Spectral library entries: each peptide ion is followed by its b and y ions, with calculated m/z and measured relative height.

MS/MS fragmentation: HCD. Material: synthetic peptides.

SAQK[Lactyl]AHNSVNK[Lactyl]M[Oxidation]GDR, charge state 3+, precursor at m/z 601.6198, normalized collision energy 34
159.076 83 b(2)
175.119 48 y(1)
347.167 40 y(3)
494.203 23 y(4)
623.286 28 y(10)²⁺
758.862 27 y(12)²⁺
808.362 100 y(6)
814.870 43 b(14)²⁺
896.422 34 b(8)

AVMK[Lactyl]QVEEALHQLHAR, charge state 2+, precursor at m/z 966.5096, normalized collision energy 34
171.113 24 b(2)
175.119 83 y(1)
246.156 24 y(2)
302.153 8 b(3)
383.215 32 y(3)
496.299 31 y(4)
502.269 18 b(4)
624.358 41 y(5)
630.328 16 b(5)
715.879 9 y(12)²⁺
729.396 10 b(6)
761.417 54 y(6)
815.937 17 y(13)²⁺
874.501 21 y(7)
881.457 13 y(14)²⁺
930.991 9 y(15)²⁺
945.538 53 y(8)
987.482 9 b(8)
1058.519 12 b(9)
1074.580 53 y(9)
1203.623 100 y(10)
1302.691 84 y(11)
1430.750 60 y(12)
1436.720 13 b(12)
1630.866 22 y(13)

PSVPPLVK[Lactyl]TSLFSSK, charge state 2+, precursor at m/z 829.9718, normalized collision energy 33
147.113 6 y(1)
185.092 14 b(2)
234.145 4 y(2)
284.160 7 b(3)
321.177 7 y(3)
381.213 2 b(4)
468.245 5 y(4)
581.329 1 y(5)
591.342 2 y(10)²⁺
591.350 2 b(6)
639.869 14 y(11)²⁺
668.361 4 y(6)
688.395 100 y(12)²⁺
769.409 7 y(7)
890.535 2 b(8)
969.525 11 y(8)
1068.594 9 y(9)
1181.678 4 y(10)
1278.730 20 y(11)
1375.783 36 y(12)
1561.884 1 y(14)

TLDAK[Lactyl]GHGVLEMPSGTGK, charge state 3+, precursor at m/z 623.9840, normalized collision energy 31
147.113 28 y(1)
204.134 28 y(2)
215.139 70 b(2)
225.121 21 y(5)²⁺
273.648 8 y(6)²⁺
330.166 24 b(3)
362.203 11 y(4)
398.203 7 b(7)²⁺
401.203 2 b(4)
426.714 2 b(8)²⁺
449.235 19 y(5)
460.231 20 y(9)²⁺
509.766 5 y(10)²⁺
546.288 51 y(6)
606.806 31 y(12)²⁺
635.316 21 y(13)²⁺
677.329 30 y(7)
735.375 14 y(14)²⁺
770.893 9 y(15)²⁺
795.400 14 b(7)
806.371 17 y(8)
828.406 100 y(16)²⁺
833.909 1 b(16)²⁺
852.421 1 b(8)
862.420 5 b(17)²⁺
884.949 5 y(17)²⁺
919.455 22 y(9)
951.489 5 b(9)
1018.524 3 y(10)
1064.573 2 b(10)
1075.545 13 y(11)
1193.616 6 b(11)
1212.604 6 y(12)
1269.626 9 y(13)
1324.657 1 b(12)
1421.709 3 b(13)

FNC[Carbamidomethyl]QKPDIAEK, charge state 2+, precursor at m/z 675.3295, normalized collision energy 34
147.113 68 y(1)
262.119 37 b(2)
276.155 20 y(2)
347.193 39 y(3)
422.149 24 b(3)
460.277 36 y(4)
544.774 38 y(9)²⁺
550.208 15 b(4)
601.795 34 y(10)²⁺
672.356 100 y(6)
678.303 9 b(5)
800.451 30 y(7)
890.383 11 b(7)
928.510 24 y(8)
1074.504 16 b(9)
1088.541 22 y(9)
1203.546 7 b(10)

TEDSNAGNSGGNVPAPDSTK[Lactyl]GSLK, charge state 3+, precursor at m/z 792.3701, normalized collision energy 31
147.113 26 y(1)
231.098 21 b(2)
260.197 5 y(2)
346.124 8 b(3)
347.229 10 y(3)
353.211 1 y(6)²⁺
404.250 5 y(4)
502.767 64 y(9)²⁺
538.285 6 y(10)²⁺
547.199 1 b(5)
586.812 21 y(11)²⁺
604.366 3 y(5)
618.237 6 b(6)
675.258 4 b(7)
705.414 4 y(6)
789.301 5 b(8)
876.333 7 b(9)
907.473 9 y(8)
933.354 3 b(10)
990.376 3 b(11)
1004.526 88 y(9)
1075.563 8 y(10)
1104.419 10 b(12)
1137.528 1 y(23)²⁺
1172.616 100 y(11)
1203.487 7 b(13)
1271.684 1 y(12)
1385.727 2 y(13)

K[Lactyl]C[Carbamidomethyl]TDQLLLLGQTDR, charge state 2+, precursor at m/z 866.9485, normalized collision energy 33
175.119 100 y(1)
458.267 65 y(8)²⁺
576.274 69 y(5)
689.358 58 y(6)
802.442 64 y(7)
915.526 70 y(8)
1028.610 34 y(9)
1156.668 35 y(10)
1271.695 17 y(11)
1372.743 56 y(12)

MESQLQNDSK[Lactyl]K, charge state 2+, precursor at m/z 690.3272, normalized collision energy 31
147.113 80 y(1)
261.090 87 b(2)
347.229 100 y(2)
348.122 17 b(3)
434.261 17 y(3)
452.740 1 y(7)²⁺
476.181 9 b(4)
516.770 2 y(8)²⁺
549.288 26 y(4)
617.274 3 b(10)²⁺
663.331 35 y(5)
791.389 39 y(6)
831.367 1 b(7)
904.473 48 y(7)
946.393 5 b(8)
1032.532 11 y(8)
1033.426 2 b(9)
1119.564 48 y(9)
1233.542 2 b(10)
1248.607 6 y(10)